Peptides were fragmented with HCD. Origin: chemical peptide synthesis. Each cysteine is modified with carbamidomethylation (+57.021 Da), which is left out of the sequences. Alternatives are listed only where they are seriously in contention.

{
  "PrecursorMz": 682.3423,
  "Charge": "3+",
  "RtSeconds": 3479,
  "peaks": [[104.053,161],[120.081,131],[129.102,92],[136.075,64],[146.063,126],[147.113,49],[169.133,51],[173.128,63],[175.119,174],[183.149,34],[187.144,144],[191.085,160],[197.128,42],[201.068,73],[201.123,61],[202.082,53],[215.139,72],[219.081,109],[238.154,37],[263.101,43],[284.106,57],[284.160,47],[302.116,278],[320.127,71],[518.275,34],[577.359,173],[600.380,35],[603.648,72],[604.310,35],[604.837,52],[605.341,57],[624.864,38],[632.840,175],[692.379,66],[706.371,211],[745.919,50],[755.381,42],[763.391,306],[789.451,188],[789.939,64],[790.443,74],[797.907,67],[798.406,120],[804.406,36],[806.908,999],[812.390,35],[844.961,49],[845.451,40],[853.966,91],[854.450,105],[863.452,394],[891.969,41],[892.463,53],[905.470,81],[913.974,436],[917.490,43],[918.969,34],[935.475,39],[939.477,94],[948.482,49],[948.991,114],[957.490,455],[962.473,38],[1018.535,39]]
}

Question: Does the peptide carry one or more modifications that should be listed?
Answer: The answer is no.

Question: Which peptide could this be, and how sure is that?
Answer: MSTLSNFTQTLEDVFRR - almost certain, 99%

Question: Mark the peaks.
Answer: 104.053 immonium M; 120.081 immonium F; 173.128 LS-CO internal; 175.119 y1; 187.144 TL-CO internal; 191.085 a2; 197.128 TL-H2O internal; 201.068 b2-H2O; 201.123 LS internal; 202.082 SN internal; 215.139 TL internal; 219.081 b2; 302.116 b3-H2O; 320.127 b3; 518.275 DVFR internal; 577.359 y4; 632.840 y10²⁺; 692.379 y5; 706.371 y11²⁺; 763.391 y12²⁺; 797.907 y13-H2O²⁺; 798.406 y13-H2O²⁺ 13C; 804.406 y6-NH3; 806.908 y13²⁺; 854.450 y14-H2O²⁺; 863.452 y14²⁺; 913.974 y15²⁺; 917.490 y7-NH3; 948.482 y16-H2O²⁺; 957.490 y16²⁺; 1018.535 y8-NH3

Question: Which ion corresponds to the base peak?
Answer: m/z 806.908: y13²⁺, the last 13 residues (SNFTQTLEDVFRR), charge 2+.

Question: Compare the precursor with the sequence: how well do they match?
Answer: m/z (calc) = 682.3422; error = +0.1 ppm.

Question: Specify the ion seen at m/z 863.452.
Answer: The peak at m/z 863.452 is assigned to y14²⁺, which represents the last 14 residues (LSNFTQTLEDVFRR), charge 2+.

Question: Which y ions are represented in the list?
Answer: y1, y4, y5, y10, y11, y12, y13, y14, y15 and y16.